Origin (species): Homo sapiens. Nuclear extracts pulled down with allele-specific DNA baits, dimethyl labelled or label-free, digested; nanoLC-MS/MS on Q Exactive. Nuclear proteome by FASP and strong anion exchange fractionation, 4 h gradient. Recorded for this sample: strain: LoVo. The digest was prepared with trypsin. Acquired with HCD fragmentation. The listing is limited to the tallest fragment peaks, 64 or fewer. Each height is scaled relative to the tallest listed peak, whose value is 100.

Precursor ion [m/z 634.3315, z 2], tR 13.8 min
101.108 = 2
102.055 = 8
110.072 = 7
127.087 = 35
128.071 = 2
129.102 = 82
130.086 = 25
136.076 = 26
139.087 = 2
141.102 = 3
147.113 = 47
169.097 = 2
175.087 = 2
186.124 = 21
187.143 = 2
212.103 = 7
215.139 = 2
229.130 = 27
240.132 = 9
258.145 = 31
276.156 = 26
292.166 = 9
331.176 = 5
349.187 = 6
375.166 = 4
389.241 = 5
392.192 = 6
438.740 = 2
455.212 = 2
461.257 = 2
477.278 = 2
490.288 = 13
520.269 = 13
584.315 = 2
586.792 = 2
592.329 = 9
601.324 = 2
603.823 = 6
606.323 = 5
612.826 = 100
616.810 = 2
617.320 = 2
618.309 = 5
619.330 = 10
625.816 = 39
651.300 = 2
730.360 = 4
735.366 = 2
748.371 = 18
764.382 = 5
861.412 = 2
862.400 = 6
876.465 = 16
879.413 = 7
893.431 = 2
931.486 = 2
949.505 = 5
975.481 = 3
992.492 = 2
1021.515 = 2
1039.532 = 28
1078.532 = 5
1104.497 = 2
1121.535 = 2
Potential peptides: {"[Carbamyl]-GKYKEETIEK": "almost certain"}
Mods: carbamylation on the N-terminus
Molecular formula: C55H90N14O20
Calculated mass: 1266.6456 Da
Precursor error: +2.3 ppm
Matched intensity: 65%
Cleavages seen: 9 of 9
Protein match: Large ribosomal subunit protein uL24 (RPL26, P61254)
Residues: 133-142
Protein's organism: Homo sapiens
Precursor neutral mass: 1266.648 Da
Fragment assignments:
101.108 = 2 = immonium K
102.055 = 8 = immonium E
110.072 = 7 = ?
127.087 = 35 = ?
128.071 = 2 = ?
129.102 = 82 = y1-H2O
130.086 = 25 = y1-NH3
136.076 = 26 = immonium Y
139.087 = 2 = ?
141.102 = 3 = ?
147.113 = 47 = y1
169.097 = 2 = ?
175.087 = 2 = ?
186.124 = 21 = ?
187.143 = 2 = internal TI-CO
212.103 = 7 = b2-NH3
215.139 = 2 = internal TI
229.130 = 27 = b2
240.132 = 9 = ?
258.145 = 31 = y2-H2O
276.156 = 26 = y2
292.166 = 9 = internal KY
331.176 = 5 = ?
349.187 = 6 = ?
375.166 = 4 = b3-NH3
389.241 = 5 = y3
392.192 = 6 = b3
438.740 = 2 = y7^2
455.212 = 2 = ?
461.257 = 2 = ?
477.278 = 2 = ?
490.288 = 13 = y4
520.269 = 13 = y8^2
584.315 = 2 = y9^2
586.792 = 2 = ?
592.329 = 9 = ?
601.324 = 2 = y5-H2O
603.823 = 6 = ?
606.323 = 5 = ?
612.826 = 100 = ?
616.810 = 2 = ?
617.320 = 2 = ?
618.309 = 5 = ?
619.330 = 10 = y5
625.816 = 39 = precursor-NH3^2
651.300 = 2 = ?
730.360 = 4 = y6-H2O
735.366 = 2 = ?
748.371 = 18 = y6
764.382 = 5 = ?
861.412 = 2 = b7-H2O
862.400 = 6 = b7-NH3
876.465 = 16 = y7
879.413 = 7 = b7
893.431 = 2 = ?
931.486 = 2 = ?
949.505 = 5 = ?
975.481 = 3 = b8-NH3
992.492 = 2 = ?
1021.515 = 2 = y8-H2O
1039.532 = 28 = y8
1078.532 = 5 = ?
1104.497 = 2 = ?
1121.535 = 2 = ?